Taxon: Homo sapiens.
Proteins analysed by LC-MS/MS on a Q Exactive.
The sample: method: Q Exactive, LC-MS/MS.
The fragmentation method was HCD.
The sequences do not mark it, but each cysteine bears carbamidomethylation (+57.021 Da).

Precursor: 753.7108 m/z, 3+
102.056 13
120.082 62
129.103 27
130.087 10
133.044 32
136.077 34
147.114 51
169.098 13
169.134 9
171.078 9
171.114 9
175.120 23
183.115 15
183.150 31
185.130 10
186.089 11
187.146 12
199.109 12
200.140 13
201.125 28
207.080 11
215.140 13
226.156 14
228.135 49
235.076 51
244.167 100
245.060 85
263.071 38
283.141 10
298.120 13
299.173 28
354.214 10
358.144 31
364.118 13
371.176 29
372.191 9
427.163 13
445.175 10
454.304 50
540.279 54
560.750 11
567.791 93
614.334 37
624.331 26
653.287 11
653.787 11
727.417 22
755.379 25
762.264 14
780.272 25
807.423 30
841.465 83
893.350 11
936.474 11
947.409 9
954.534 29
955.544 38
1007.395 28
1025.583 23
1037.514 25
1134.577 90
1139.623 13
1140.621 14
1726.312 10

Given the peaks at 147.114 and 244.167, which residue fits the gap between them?
The observed gap, 97.053, agrees with the residue mass of proline (P), 97.053.

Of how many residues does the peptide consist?
Residue count: 20.

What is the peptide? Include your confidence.
M[+15.9949]SEEDATLNLNAINLCPLPK
Chance of being right: 99%
Alternatives: none found

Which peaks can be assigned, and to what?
{"immonium E": 102.06, "y1-H2O": 129.10, "y1-NH3": 130.09, "immonium C(cam)": 133.04, "y1": 147.11, "b2-CH4SO": 171.08, "a2": 207.08, "y2-H2O": 226.16, "b2": 235.08, "y2": 244.17, "LNA internal": 299.17, "b3": 364.12, "LCP internal": 371.18, "y4": 454.30, "y5": 614.33, "y6": 727.42, "b7-H2O": 762.26, "b7": 780.27, "y7": 841.47, "b8": 893.35, "y8": 954.53, "b9": 1007.40, "y9": 1025.58, "y10": 1139.62, "y10 iso1": 1140.62}

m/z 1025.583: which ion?
Peak m/z 1025.583 -> y9: the last 9 residues (AINLCPLPK), charge 1+.

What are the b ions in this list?
b2, b3, b7, b8 and b9.